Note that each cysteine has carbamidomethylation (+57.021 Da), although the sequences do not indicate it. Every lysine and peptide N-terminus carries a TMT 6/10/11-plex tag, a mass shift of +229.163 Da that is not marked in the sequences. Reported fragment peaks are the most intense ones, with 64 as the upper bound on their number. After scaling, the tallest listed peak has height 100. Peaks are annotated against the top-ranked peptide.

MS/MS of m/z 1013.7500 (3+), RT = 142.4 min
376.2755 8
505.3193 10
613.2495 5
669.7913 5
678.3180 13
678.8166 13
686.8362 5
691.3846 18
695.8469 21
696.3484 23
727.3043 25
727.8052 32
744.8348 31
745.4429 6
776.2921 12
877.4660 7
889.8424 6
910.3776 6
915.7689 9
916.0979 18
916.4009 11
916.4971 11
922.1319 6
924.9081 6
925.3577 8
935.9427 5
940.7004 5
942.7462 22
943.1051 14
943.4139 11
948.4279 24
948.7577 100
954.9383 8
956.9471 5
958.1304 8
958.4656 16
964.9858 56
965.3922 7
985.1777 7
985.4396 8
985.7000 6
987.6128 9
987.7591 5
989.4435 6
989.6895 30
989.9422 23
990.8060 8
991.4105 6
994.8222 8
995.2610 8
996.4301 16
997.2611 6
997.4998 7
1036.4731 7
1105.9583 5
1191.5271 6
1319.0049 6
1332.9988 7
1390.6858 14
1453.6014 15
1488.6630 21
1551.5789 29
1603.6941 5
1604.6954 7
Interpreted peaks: 376.2755 (y1) | 505.3193 (y2) | 613.2495 (b8-H3PO4^2+) | 669.7913 (b9-H3PO4^2+) | 691.3846 (y4) | 695.8469 (y10-H3PO4^2+) | 696.3484 (y10-H3PO4^2+ M+1) | 727.3043 (b10-H3PO4^2+) | 727.8052 (b10-H3PO4^2+ M+1) | 744.8348 (y10^2+) | 776.2921 (b10^2+) | 877.4660 (y5) | 1191.5271 (y7) | 1390.6858 (y10-H3PO4) | 1453.6014 (b10-H3PO4) | 1488.6630 (y10) | 1551.5789 (b10) | 1603.6941 (y11) | 1604.6954 (y11 M+1)
Best candidate: S(ph)NS(ph)RNDEMLDPEAS(ph)FWGEEK, 75%
Measured neutral mass: 3038.228 Da

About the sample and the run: organism=Plasmodium falciparum 3D7. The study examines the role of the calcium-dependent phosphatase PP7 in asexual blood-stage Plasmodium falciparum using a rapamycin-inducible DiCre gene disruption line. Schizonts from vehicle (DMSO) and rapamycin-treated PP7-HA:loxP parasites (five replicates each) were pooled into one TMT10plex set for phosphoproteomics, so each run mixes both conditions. Experimental condition: strain: 3D7 DiCre PP7-HA:loxP; material: schizonts (saponin-lysed parasite pellet); medium: RPMI 1640 with Albumax II in human erythrocytes; extract: SMOAC phosphopeptide enrichment, basic reversed-phase fractionation; tmt channels: vehicle (DMSO) vs rapamycin-induced PP7 disruption, 5 each; fraction: fraction 4. Cleavage enzyme: trypsin. The peptide ions were fragmented by CID; the mass spectrometer was Orbitrap Eclipse.